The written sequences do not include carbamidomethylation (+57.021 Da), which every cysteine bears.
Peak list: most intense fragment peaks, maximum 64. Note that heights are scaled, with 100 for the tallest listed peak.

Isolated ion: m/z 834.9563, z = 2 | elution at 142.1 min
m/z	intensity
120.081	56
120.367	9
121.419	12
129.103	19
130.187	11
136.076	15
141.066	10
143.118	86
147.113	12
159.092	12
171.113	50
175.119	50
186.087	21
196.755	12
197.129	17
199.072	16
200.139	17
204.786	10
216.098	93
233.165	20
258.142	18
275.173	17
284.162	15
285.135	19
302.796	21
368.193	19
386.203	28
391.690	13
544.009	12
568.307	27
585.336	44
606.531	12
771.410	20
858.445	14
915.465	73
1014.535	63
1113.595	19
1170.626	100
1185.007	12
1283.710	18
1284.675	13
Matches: {"GISQIGVVGSWPLAER": "99%"}
PTMs: none
Chemical formula: C75H121N21O22
Share of listed intensity explained: 65%
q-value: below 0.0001
Protein's organism: Proteus mirabilis
Measured neutral mass: 1667.898 Da
Ions assigned:
120.081	56	?
120.367	9	?
121.419	12	?
129.103	19	?
130.187	11	?
136.076	15	?
141.066	10	?
143.118	86	a2+
147.113	12	?
159.092	12	immonium W
171.113	50	b2+
175.119	50	y1+
186.087	21	?
196.755	12	?
197.129	17	?
199.072	16	?
200.139	17	?
204.786	10	?
216.098	93	int(SQ)
233.165	20	?
258.142	18	b3+
275.173	17	?
284.162	15	?
285.135	19	?
302.796	21	?
368.193	19	b4-H2O+
386.203	28	b4+
391.690	13	?
544.009	12	?
568.307	27	y5-NH3+
585.336	44	y5+
606.531	12	?
771.410	20	y6+
858.445	14	y7+
915.465	73	y8+
1014.535	63	y9+
1113.595	19	y10+
1170.626	100	y11+
1185.007	12	?
1283.710	18	y12+
1284.675	13	?

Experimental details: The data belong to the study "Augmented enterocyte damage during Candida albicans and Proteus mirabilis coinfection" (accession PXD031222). Organisms in this study: Candida albicans and Proteus mirabilis HI4320. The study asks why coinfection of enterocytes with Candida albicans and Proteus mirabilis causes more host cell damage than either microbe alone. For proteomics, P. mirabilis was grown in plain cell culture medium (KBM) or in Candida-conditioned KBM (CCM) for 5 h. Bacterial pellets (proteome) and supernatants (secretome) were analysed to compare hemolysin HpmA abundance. Sample conditions: strain: HI4320; medium: KBM cell culture medium; treatment: none (unconditioned medium); time: 5 h. Protease: trypsin. Spectrometer: Q Exactive HF.